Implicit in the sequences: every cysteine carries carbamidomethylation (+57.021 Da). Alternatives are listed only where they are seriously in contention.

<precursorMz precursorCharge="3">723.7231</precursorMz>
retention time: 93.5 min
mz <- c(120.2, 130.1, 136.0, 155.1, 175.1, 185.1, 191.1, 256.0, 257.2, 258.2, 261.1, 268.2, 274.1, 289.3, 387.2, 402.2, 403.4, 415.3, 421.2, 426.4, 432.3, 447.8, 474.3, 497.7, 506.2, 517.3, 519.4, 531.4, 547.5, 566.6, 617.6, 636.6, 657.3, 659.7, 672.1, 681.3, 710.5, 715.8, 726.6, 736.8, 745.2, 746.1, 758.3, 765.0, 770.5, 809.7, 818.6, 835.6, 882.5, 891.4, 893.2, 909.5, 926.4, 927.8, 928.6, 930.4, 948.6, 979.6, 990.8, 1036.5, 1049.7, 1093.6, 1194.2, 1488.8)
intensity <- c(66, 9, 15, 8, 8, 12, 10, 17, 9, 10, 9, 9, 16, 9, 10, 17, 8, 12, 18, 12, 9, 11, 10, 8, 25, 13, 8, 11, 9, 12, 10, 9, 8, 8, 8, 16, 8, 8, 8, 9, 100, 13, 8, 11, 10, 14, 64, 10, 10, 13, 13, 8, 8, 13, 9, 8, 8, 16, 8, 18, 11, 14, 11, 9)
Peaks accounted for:
402.2 y4
882.5 y8
979.6 y9
1036.5 y10
1093.6 y11
547.5 y11(2+)
1488.8 y15
745.2 y15(2+)
818.6 y16(2+)
636.6 y19(3+)
421.2 b4
681.3 b6
948.6 b9
130.1 y1-17
517.3 b5-17
930.4 b9-18
506.2 a5
120.2 immonium F
Peptide candidates:
1) FN[+0.9840]SAIFPGLQGGPLMHVIAAK, strong, 95%
Mods: deamidation on N2; Chemical formula: C101H157N25O26S; Calculated mass: 2168.1452 Da; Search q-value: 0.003; From protein: Serine hydroxymethyltransferase (glyA, A9VYW6); Location: 263-283; Protein's organism: Methylorubrum extorquens; Measured neutral mass: 2168.147 Da; Order not shown by the fragments: F1-N2, S3-A4, P7-L9, L14-V17, I18-K21

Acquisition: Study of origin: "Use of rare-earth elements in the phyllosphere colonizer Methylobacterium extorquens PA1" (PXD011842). The material is from Methylorubrum extorquens PA1. Experimental condition: strain: PA1; material: bacterial cells. The protease here was trypsin. Instrument = Orbitrap Fusion; fragmentation = HCD. Fragment masses are of low resolution, good to about 0.5 m/z.